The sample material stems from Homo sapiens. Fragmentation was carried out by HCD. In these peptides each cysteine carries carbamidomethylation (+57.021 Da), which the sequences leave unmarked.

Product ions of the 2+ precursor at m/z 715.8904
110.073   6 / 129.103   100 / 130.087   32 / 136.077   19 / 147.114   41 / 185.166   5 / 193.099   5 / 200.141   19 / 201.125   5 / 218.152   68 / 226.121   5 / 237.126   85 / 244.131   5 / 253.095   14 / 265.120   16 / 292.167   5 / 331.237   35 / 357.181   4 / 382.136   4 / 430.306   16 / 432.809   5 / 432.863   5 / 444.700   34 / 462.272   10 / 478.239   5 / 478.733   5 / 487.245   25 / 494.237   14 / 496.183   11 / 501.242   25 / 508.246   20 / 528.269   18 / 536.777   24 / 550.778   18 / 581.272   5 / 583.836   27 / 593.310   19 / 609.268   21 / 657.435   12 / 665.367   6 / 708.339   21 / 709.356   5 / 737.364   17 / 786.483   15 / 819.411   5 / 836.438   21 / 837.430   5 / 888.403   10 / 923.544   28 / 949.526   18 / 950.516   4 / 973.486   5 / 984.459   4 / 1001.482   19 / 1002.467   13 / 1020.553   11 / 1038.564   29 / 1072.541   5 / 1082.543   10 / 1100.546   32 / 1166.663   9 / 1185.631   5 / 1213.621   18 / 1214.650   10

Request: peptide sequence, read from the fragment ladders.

The precursor, m/z 715.8904 with charge state 2+, has neutral mass 1429.766 Da.

We read the y series from the C-terminus, starting from water plus a proton (19.018):
y1 147.114: +128.096 = K
y2 218.152: +71.038 = A
y3 331.237: +113.085 = L/I
y4 430.306: +99.069 = V
y6 657.435: +227.129 = possibly A + R, or L/I + N, or Q + V
y7 786.483: +129.048 = E
y8 923.544: +137.061 = H
y9 1038.564: +115.020 = D
y10 1166.663: +128.099 = K
From the last y ion to the intact peptide (MH+): 264.11 = possibly T + Y

The b series goes from the N-terminus, and its starting value is a proton (1.007):
b2 265.120: +264.113 = possibly T + Y
b4 508.246: +243.126 = possibly D + K, or R + S
b 1001.482: +493.236 = an open gap
b 1100.546: +99.064 = V
b 1213.621: +113.075 = L/I
Last b -> MH+ - H2O (whole peptide): 199.14 = possibly A + K

Reading, N- to C-terminus: [264.113 Da]KDHE[227.129 Da]VLAK (unresolved stretches are given as masses). I and L are not distinguished.

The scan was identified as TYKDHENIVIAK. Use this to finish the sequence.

- TY: calculated 264.111, observed 264.113
- NI: calculated 227.127, observed 227.129
The peptide's calculated mass is 1429.757 Da.

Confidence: confident
Matched peaks: 147.114 y1, 218.152 y2, 331.237 y3, 430.306 y4, 657.435 y6, 786.483 y7, 923.544 y8, 462.272 y8^2+, 1038.564 y9, 1166.663 y10, 583.836 y10^2+, 665.367 y11^2+, 265.120 b2, 508.246 b4, 444.700 b7^2+, 1001.482 b8, 501.242 b8^2+, 1100.546 b9, 550.778 b9^2+, 1213.621 b10, 129.103 y1-H2O, 130.087 y1-NH3, 200.141 y2-H2O, 201.125 y2-NH3, 1020.553 y9-H2O, 984.459 b8-NH3, 1082.543 b9-H2O, 237.126 a2, 973.486 a8, 1185.631 a10, 244.131 internal KD, 253.095 internal DH, 292.167 internal YK, 357.181 internal ENI, 494.237 internal HENI, 496.183 internal DHEN, 110.073 H immonium, 136.077 Y immonium